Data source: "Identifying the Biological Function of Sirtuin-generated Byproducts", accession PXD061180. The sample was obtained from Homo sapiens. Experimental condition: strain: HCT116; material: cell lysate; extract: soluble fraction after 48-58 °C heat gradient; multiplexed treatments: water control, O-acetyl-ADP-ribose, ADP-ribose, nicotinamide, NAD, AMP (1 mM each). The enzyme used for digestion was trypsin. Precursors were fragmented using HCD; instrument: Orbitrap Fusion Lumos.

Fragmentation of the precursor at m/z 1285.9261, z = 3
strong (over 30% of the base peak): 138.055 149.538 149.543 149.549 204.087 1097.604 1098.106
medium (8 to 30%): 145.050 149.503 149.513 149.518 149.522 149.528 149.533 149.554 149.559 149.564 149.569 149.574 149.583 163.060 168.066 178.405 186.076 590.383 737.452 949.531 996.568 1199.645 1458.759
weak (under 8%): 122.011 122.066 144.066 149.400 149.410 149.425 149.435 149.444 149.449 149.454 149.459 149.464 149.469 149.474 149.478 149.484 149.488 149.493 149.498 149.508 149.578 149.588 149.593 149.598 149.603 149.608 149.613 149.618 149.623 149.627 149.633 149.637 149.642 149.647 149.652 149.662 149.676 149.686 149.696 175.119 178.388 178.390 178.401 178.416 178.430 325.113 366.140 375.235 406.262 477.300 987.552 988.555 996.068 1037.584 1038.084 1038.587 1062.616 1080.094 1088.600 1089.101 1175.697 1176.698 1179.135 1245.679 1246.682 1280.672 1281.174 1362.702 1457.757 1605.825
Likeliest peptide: [TMTpro]-TALFPDLLAQGN[Glycan:HexNAc2Hex9]ASLR [90%]
Elemental formula: C153[13C]7H264N24[15N]2O81
Explained intensity: 22%
Bond coverage: 9 of 15
Protein match: CD276 antigen (CD276, Q5ZPR3)
Organism: Homo sapiens
Measured neutral mass: 3854.756 Da
Stretches of unproven order: P5-D6, A9-A13, S14-L15
Fragment annotation: 138.06 (ox HexNAc fragment), 144.07 (ox HexNAc fragment), 168.07 (ox HexNAc-2H2O), 175.12 (y(1)), 186.08 (ox HexNAc-H2O), 204.09 (ox HexNAc), 366.14 (ox HexHexNAc), 375.24 (y(3)), 406.26 (b(1)), 477.30 (b(2)), 590.38 (b(3)), 737.45 (b(4)), 949.53 (b(6)), 996.07 (Y0(2+)), 1062.62 (b(7)), 1097.60 (Y1(2+)), 1175.70 (b(8)), 1176.70 (b(8) 13C)